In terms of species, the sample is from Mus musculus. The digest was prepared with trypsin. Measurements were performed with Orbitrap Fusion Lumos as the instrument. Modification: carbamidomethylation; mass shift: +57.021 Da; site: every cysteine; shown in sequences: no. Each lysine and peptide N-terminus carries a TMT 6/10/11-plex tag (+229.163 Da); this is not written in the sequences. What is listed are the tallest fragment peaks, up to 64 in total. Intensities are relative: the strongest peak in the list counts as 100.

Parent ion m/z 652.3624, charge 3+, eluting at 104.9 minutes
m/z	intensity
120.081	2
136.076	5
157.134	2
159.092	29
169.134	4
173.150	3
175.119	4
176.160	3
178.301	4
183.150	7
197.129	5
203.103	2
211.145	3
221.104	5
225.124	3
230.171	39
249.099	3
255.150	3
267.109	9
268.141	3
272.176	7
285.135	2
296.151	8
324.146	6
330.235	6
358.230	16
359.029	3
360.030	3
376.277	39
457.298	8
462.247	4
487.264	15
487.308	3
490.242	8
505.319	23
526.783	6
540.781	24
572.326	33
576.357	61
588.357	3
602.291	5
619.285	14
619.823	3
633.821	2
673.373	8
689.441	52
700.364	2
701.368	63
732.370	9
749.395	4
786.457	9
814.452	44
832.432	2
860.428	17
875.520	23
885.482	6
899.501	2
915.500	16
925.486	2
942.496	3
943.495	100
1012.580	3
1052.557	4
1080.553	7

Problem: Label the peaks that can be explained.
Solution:
| m/z | ion |
|---|---|
| 376.277 | y1 |
| 505.319 | y2 |
| 576.357 | y3 |
| 689.441 | y4 |
| 875.520 | y5 |
| 1012.580 | y6 |
| 358.230 | b1 |
| 457.298 | b2 |
| 572.326 | b3 |
| 701.368 | b4 |
| 814.452 | b5 |
| 943.495 | b6 |
| 1080.553 | b7 |
| 540.781 | b7++ |
| 633.821 | b8++ |
| 487.308 | y2-H2O |
| 925.486 | b6-H2O |
| 330.235 | a1 |
| 673.373 | a4 |
| 786.457 | a5 |
| 915.500 | a6 |
| 1052.557 | a7 |
| 249.099 | internal EH-H2O |
| 267.109 | internal EH |
| 296.151 | internal HW-CO |
| 324.146 | internal HW |
| 159.092 | W immonium |
| 230.171 | tag ion |

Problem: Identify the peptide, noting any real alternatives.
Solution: QVDELEHWIAEK (99%)

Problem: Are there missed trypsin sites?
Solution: No.

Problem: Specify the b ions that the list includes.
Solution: b1, b2, b3, b4, b5, b6, b7 and b8.

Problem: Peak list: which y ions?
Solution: y1, y2, y3, y4, y5 and y6.

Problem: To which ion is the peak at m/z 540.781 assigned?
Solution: Ion b7++ is the peak at m/z 540.781: the first 7 residues (QVDELEH), charge 2+.